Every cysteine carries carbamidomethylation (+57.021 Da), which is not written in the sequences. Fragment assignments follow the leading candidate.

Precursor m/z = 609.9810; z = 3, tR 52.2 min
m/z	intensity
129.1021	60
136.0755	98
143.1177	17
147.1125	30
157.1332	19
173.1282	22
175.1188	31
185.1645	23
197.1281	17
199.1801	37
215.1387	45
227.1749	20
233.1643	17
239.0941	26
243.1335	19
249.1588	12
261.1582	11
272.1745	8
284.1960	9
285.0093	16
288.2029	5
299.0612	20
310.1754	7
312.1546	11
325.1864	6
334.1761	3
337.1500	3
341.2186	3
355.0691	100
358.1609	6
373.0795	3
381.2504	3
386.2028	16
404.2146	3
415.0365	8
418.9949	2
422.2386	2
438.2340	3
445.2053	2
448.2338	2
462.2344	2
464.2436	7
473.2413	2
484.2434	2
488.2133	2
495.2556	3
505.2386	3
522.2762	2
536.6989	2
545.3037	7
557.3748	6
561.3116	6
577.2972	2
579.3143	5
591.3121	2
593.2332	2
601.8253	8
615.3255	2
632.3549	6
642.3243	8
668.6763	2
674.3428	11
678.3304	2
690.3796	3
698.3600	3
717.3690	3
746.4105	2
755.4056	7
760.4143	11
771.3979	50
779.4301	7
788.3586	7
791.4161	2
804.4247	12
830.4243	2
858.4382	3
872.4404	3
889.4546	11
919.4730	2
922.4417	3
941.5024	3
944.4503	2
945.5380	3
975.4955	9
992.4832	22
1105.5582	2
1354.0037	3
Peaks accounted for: y1 +R = 175.1188; y2 +L = 288.2029; y4 +EQ = 545.3037; y5 +E = 674.3428; y6 +P = 771.3979; y6 2+ = 386.2028; y8 +GI = 941.5024; y15 2+ = 804.4247; b5 = 505.2386; b8 +PDA = 788.3586; b10 +VG = 944.4503; b5-NH3 = 488.2133; int NLP = 325.1864; int AVGI = 341.2186; imm(Y) = 136.0755
Top hit: YGGNLPDAVGIPEEQLR
P(correct): 99%
Molecular formula: C80H126N22O27
Precursor mass error: +2.7 ppm
Bond coverage: 10 of 16
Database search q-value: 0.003

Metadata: Protease for the digest: trypsin. The instrument was Q Exactive HF.